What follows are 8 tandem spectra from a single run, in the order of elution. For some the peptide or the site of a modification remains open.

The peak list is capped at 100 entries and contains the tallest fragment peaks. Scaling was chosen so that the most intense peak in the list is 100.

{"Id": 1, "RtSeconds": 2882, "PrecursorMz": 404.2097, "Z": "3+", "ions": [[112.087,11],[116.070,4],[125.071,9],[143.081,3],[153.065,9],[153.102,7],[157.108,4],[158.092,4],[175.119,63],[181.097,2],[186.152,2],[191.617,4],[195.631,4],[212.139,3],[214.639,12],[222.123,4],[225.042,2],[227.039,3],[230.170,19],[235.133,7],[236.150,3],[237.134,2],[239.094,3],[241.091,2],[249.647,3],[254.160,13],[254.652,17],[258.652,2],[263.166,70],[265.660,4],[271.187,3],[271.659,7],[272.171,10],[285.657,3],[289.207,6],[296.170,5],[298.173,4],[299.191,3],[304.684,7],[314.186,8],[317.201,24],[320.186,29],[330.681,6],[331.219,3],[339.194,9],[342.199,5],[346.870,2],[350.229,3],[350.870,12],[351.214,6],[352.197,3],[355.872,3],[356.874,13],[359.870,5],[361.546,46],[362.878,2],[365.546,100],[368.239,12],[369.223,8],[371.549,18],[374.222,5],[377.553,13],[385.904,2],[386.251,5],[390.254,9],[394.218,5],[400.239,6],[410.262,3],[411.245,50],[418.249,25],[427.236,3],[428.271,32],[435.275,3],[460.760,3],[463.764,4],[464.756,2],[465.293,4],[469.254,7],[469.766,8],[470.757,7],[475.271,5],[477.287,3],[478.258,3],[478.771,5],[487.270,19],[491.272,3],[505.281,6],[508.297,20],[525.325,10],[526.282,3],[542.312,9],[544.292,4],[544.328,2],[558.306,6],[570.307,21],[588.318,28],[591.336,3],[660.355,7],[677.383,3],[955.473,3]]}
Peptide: [TMT6plex]-STST[Phospho]PPRR [firm]
Modified residues: a TMT 6/10/11-plex tag on the N-terminus and phosphorylation on T4
Molecular formula: C44[13C]4H85N15[15N]O18P
Mass error: +0.2 ppm
Bond coverage: 7 of 7
Precursor neutral mass: 1209.607 Da
Peak assignments: 175.119 = y1; 331.219 = y2; 428.271 = y3; 214.639 = y3(2+); 525.325 = y4; 263.166 = y4(2+); 317.201 = b1; 418.249 = b2; 505.281 = b3; 157.108 = y1-H2O; 158.092 = y1-NH3; 410.262 = y3-H2O; 411.245 = y3-NH3; 508.297 = y4-NH3; 254.652 = y4-NH3(2+); 304.684 = y5-H3PO4(2+); 400.239 = b2-H2O; 487.270 = b3-H2O; 588.318 = b4-H3PO4; 469.766 = b7-H3PO4(2+); 289.207 = a1; 390.254 = a2; 477.287 = a3; 371.549 = precursor-H3PO4(3+); 254.160 = int PR; 351.214 = int PPR; 112.087 = Imm-R-NH3; 230.170 = whole tag

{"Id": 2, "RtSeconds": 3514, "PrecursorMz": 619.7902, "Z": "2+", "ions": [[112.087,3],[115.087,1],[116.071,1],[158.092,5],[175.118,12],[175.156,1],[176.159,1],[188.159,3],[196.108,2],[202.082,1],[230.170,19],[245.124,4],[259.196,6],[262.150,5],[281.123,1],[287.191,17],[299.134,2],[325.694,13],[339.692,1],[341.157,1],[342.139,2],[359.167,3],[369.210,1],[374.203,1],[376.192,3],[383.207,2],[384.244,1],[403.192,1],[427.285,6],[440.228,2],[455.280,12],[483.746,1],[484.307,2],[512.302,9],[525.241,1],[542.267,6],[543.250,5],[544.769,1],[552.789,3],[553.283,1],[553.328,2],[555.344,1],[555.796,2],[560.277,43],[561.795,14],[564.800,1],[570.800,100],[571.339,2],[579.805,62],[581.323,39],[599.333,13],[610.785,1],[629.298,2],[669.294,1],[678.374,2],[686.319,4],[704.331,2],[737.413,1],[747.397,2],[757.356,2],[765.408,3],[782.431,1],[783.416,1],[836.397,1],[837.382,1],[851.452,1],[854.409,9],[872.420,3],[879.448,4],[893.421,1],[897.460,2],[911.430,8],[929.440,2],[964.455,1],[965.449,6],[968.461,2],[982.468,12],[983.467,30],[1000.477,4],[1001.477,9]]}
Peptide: [TMT6plex]-GPAGS[Phospho]PSNSR [firm]
Modified residues: a TMT 6/10/11-plex tag on the N-terminus and phosphorylation on S5
Molecular formula: C44[13C]4H81N15[15N]O20P
Mass error: +0.3 ppm
Bond coverage: 8 of 9
Precursor neutral mass: 1237.566 Da
Peak assignments: 175.118 = y1; 262.150 = y2; 376.192 = y3; 560.277 = y5; 287.191 = b1; 384.244 = b2; 455.280 = b3; 512.302 = b4; 158.092 = y1-NH3; 245.124 = y2-NH3; 359.167 = y3-NH3; 542.267 = y5-H2O; 543.250 = y5-NH3; 629.298 = y6-H3PO4; 686.319 = y7-H3PO4; 757.356 = y8-H3PO4; 854.409 = y9-H3PO4; 581.323 = b5-H3PO4; 678.374 = b6-H3PO4; 765.408 = b7-H3PO4; 879.448 = b8-H3PO4; 259.196 = a1; 427.285 = a3; 484.307 = a4; 570.800 = precursor-H3PO4(2+); 610.785 = precursor-H2O(2+); 202.082 = int SN; 281.123 = int PSN-H2O; 299.134 = int PSN; 112.087 = Imm-R-NH3; 230.170 = whole tag

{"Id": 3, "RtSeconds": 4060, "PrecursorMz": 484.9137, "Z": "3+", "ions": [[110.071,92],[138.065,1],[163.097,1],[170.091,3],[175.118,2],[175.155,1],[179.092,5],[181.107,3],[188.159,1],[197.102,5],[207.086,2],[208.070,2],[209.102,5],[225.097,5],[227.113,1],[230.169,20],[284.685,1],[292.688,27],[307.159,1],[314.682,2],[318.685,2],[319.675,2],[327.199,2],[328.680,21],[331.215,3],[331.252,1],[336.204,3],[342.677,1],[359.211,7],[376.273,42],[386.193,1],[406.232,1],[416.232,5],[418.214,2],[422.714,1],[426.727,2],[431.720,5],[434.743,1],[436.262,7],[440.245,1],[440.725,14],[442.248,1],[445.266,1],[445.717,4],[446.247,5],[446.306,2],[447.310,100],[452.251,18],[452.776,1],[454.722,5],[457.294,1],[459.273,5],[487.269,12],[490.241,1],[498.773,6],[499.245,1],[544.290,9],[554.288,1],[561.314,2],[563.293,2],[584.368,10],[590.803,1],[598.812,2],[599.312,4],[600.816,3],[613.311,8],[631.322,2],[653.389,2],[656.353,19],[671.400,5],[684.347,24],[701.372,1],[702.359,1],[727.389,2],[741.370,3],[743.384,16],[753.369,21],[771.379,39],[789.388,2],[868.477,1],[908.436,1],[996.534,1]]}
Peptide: [TMT6plex]-EGAGS[Phospho]ASHAK[TMT6plex] [good]
Modified residues: a TMT 6/10/11-plex tag on the N-terminus, phosphorylation on S5 and a TMT 6/10/11-plex tag on K10
Molecular formula: C52[13C]8H100N15[15N]2O22P
Mass error: +1.2 ppm
Bond coverage: 8 of 9
Precursor neutral mass: 1451.719 Da
Peak assignments: 376.273 = y1; 447.310 = y2; 584.368 = y3; 292.688 = y3(2+); 671.400 = y4; 336.204 = y4(2+); 359.211 = b1; 416.232 = b2; 487.269 = b3; 544.290 = b4; 653.389 = y4-H2O; 327.199 = y4-H2O(2+); 406.232 = y6-H3PO4(2+); 868.477 = y7-H3PO4; 434.743 = y7-H3PO4(2+); 996.534 = y9-H3PO4; 498.773 = y9-H3PO4(2+); 613.311 = b5-H3PO4; 684.347 = b6-H3PO4; 771.379 = b7-H3PO4; 908.436 = b8-H3PO4; 454.722 = b8-H3PO4(2+); 490.241 = b9-H3PO4(2+); 331.215 = a1; 459.273 = a3; 452.251 = precursor-H3PO4(3+); 181.107 = int HA-CO; 197.102 = int SH-CO; 207.086 = int SH-H2O; 209.102 = int HA; 225.097 = int SH; 110.071 = Imm-H; 230.169 = whole tag

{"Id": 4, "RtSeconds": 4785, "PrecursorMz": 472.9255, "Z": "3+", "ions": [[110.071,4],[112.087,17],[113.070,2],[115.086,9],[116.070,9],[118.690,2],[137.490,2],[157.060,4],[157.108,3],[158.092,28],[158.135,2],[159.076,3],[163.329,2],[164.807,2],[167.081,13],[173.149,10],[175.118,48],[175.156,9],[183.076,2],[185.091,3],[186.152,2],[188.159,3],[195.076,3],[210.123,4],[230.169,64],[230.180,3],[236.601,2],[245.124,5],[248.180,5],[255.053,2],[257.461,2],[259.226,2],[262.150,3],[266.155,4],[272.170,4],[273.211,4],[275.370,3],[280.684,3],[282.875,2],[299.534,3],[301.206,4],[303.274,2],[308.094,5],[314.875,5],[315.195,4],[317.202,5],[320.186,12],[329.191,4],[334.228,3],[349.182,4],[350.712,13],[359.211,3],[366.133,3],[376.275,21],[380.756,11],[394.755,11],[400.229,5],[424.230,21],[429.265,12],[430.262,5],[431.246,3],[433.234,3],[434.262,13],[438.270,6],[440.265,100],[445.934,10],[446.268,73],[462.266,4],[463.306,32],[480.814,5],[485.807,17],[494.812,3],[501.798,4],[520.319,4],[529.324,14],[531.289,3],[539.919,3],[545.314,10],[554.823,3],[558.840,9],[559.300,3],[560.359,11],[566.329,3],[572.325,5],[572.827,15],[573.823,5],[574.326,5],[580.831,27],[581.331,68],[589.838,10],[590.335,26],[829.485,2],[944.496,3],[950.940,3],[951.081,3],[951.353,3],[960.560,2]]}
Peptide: [TMT6plex]-SNK[TMT6plex]S[Phospho]LSSR [firm]
Modified residues: a TMT 6/10/11-plex tag on the N-terminus, a TMT 6/10/11-plex tag on K3 and phosphorylation on S4
Molecular formula: C50[13C]8H104N15[15N]2O21P
Mass error: +0.5 ppm
Bond coverage: 7 of 7
Precursor neutral mass: 1415.755 Da
Peak assignments: 175.118 = y1; 262.150 = y2; 349.182 = y3; 462.266 = y4; 317.202 = b1; 431.246 = b2; 394.755 = b3(2+); 157.108 = y1-H2O; 158.092 = y1-NH3; 245.124 = y2-NH3; 531.289 = y5-H3PO4; 501.798 = y7-H3PO4(2+); 429.265 = b4-H3PO4(2+); 485.807 = b5-H3PO4(2+); 529.324 = b6-H3PO4(2+); 440.265 = precursor-H3PO4(3+); 112.087 = Imm-R-NH3; 230.169 = whole tag

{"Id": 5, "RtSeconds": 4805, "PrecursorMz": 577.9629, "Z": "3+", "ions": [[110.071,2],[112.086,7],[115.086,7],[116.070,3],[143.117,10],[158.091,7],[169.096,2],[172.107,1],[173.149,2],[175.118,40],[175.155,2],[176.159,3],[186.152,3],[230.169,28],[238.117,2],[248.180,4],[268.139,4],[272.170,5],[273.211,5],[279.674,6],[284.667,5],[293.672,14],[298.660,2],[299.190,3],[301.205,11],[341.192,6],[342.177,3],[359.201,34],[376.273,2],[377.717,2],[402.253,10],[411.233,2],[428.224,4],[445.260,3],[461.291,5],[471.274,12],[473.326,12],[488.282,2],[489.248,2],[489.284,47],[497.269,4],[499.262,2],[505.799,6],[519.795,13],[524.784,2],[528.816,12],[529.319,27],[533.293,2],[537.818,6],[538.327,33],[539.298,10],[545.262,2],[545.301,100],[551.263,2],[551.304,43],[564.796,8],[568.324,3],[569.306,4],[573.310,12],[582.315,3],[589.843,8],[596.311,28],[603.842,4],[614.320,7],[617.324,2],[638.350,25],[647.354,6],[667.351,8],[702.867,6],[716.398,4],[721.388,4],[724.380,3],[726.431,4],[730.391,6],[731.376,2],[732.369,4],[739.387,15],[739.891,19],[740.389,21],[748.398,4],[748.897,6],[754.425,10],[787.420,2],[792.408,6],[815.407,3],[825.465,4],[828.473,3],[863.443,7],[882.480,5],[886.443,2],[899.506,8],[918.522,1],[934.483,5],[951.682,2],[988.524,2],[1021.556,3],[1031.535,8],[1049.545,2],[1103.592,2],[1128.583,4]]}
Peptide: [TMT6plex]-ATSPPAAGRPAS[Phospho]PSR [firm]
Modified residues: a TMT 6/10/11-plex tag on the N-terminus and phosphorylation on S12
Molecular formula: C67[13C]4H120N22[15N]O25P
Mass error: +0.0 ppm
Bond coverage: 11 of 14
Precursor neutral mass: 1730.867 Da
Peak assignments: 175.118 = y1; 359.201 = y3; 301.205 = b1; 402.253 = b2; 489.284 = b3; 754.425 = b6; 825.465 = b7; 882.480 = b8; 519.795 = b9(2+); 568.324 = b10(2+); 603.842 = b11(2+); 158.091 = y1-NH3; 341.192 = y3-H2O; 342.177 = y3-NH3; 428.224 = y4-H3PO4; 499.262 = y5-H3PO4; 596.311 = y6-H3PO4; 298.660 = y6-H3PO4(2+); 524.784 = y11-H3PO4(2+); 573.310 = y12-H3PO4(2+); 667.351 = y14-H3PO4(2+); 471.274 = b3-H2O; 1021.556 = b9-NH3; 638.350 = b12-H3PO4(2+); 730.391 = b14-H3PO4(2+); 273.211 = a1; 461.291 = a3; 726.431 = a6; 545.301 = precursor-H3PO4(3+); 169.096 = int PA; 112.086 = Imm-R-NH3; 230.169 = whole tag

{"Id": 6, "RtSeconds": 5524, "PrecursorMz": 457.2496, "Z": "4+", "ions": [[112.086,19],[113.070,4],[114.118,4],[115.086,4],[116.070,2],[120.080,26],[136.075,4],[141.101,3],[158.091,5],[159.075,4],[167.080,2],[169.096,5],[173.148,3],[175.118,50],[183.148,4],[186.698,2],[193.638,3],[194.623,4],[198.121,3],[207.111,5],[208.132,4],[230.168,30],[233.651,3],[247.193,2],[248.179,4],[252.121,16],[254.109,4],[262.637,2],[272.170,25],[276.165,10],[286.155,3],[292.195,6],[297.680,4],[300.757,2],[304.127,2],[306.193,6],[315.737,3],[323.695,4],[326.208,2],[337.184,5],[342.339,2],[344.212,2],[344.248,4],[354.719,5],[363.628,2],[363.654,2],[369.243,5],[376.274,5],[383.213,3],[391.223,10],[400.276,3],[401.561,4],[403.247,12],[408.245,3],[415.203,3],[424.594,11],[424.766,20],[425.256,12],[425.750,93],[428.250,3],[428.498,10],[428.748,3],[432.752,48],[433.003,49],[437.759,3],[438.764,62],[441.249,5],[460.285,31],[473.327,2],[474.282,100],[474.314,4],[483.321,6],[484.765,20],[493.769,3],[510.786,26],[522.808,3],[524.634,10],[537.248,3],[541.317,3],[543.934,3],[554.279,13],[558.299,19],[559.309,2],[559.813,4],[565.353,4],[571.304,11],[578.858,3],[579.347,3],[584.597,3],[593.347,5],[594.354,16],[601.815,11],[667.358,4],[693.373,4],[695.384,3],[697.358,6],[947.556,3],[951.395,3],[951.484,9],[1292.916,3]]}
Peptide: [TMT6plex]-RPQPPAAPLNS[Phospho]GRR [firm]
Modified residues: a TMT 6/10/11-plex tag on the N-terminus and phosphorylation on S11
Molecular formula: C72[13C]4H130N26[15N]O23P
Mass error: +1.0 ppm
Bond coverage: 11 of 13
Precursor neutral mass: 1824.969 Da
Peak assignments: 175.118 = y1; 194.623 = y3(2+); 193.638 = b1(2+); 483.321 = b2; 306.193 = b3(2+); 354.719 = b4(2+); 403.247 = b5(2+); 438.764 = b6(2+); 947.556 = b7; 474.282 = b7(2+); 522.808 = b8(2+); 579.347 = b9(2+); 158.091 = y1-NH3; 571.304 = y5-H3PO4; 286.155 = y5-H3PO4(2+); 391.223 = y7-H3PO4(2+); 510.786 = y10-H3PO4(2+); 559.309 = y11-H3PO4(2+); 233.651 = b2-NH3(2+); 594.354 = b3-NH3; 297.680 = b3-NH3(2+); 432.752 = precursor-H3PO4(4+); 337.184 = int PPAA; 112.086 = Imm-R-NH3; 230.168 = whole tag; 433.003 = precursor-H3PO4(4+) isotope

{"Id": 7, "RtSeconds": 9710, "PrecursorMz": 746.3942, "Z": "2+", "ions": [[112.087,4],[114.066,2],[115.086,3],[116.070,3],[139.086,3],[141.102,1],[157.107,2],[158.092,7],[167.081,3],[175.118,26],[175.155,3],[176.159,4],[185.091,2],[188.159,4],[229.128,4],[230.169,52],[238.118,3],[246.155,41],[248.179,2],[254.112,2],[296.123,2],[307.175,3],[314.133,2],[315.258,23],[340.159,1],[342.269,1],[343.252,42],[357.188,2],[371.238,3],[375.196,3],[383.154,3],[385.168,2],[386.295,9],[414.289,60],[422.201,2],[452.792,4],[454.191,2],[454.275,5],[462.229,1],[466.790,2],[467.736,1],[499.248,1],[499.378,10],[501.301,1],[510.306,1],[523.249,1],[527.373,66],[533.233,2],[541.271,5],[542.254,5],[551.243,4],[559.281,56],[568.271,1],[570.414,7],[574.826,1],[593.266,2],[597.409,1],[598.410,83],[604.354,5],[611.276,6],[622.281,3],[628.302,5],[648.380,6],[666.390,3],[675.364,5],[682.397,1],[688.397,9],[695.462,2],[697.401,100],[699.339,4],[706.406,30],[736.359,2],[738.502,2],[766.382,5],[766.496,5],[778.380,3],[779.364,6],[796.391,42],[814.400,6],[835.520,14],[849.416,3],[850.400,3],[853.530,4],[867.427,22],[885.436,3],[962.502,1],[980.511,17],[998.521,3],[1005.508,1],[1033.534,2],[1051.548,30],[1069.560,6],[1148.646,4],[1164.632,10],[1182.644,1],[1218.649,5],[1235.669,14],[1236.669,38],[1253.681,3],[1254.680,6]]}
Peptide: [TMT6plex]-LALAPAS[Phospho]PSEAR [firm]
Modified residues: a TMT 6/10/11-plex tag on the N-terminus and phosphorylation on S7
Molecular formula: C59[13C]4H108N16[15N]O22P
Mass error: +2.8 ppm
Bond coverage: 11 of 11
Precursor neutral mass: 1490.774 Da
Peak assignments: 175.118 = y1; 246.155 = y2; 375.196 = y3; 462.229 = y4; 559.281 = y5; 343.252 = b1; 414.289 = b2; 527.373 = b3; 598.410 = b4; 695.462 = b5; 766.496 = b6; 157.107 = y1-H2O; 158.092 = y1-NH3; 229.128 = y2-NH3; 357.188 = y3-H2O; 541.271 = y5-H2O; 542.254 = y5-NH3; 628.302 = y6-H3PO4; 699.339 = y7-H3PO4; 796.391 = y8-H3PO4; 867.427 = y9-H3PO4; 980.511 = y10-H3PO4; 1051.548 = y11-H3PO4; 835.520 = b7-H3PO4; 1148.646 = b10-H3PO4; 315.258 = a1; 386.295 = a2; 499.378 = a3; 570.414 = a4; 738.502 = a6; 697.401 = precursor-H3PO4(2+); 167.081 = int PS-H2O; 185.091 = int PS; 296.123 = int PSE-H2O; 314.133 = int PSE; 385.168 = int PSEA; 112.087 = Imm-R-NH3; 230.169 = whole tag

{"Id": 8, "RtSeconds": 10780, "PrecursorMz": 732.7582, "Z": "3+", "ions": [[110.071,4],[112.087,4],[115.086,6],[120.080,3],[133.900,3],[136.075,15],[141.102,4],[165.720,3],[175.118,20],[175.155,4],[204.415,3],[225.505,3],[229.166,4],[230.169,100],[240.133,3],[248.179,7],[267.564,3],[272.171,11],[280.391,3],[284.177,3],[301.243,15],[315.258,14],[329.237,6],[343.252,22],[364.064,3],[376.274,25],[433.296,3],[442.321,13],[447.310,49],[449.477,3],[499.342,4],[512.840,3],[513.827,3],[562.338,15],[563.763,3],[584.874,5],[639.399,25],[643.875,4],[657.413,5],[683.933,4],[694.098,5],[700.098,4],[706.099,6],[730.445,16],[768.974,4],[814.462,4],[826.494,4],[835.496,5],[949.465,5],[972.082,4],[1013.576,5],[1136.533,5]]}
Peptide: [TMT6plex]-LVGGTPGK[TMT6plex]SS[Phospho]LVDAK[TMT6plex] [tentative]; alternatively [TMT6plex]-LVGGTPGK[TMT6plex]S[Phospho]SLVDAK[TMT6plex] [speculative]; alternatively [TMT6plex]-LVGGT[Phospho]PGK[TMT6plex]SSLVDAK[TMT6plex] [speculative]
Precursor neutral mass: 2195.253 Da
Peak assignments for the leading candidate: 376.274 = y1; 447.310 = y2; 562.338 = y3; 343.252 = b1; 442.321 = b2; 499.342 = b3; 657.413 = b5; 584.874 = b8(2+); 639.399 = b5-H2O; 768.974 = b12-H3PO4(2+); 826.494 = b13-H3PO4(2+); 315.258 = a1; 700.098 = precursor-H3PO4(3+); 230.169 = whole tag

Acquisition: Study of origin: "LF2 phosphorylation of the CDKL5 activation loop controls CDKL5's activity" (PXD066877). The sample was taken from Chlamydomonas reinhardtii. Conditions of this sample: method: TMT 6-plex, Q Exactive Plus. Cleavage enzyme: trypsin. Precursors were fragmented using HCD.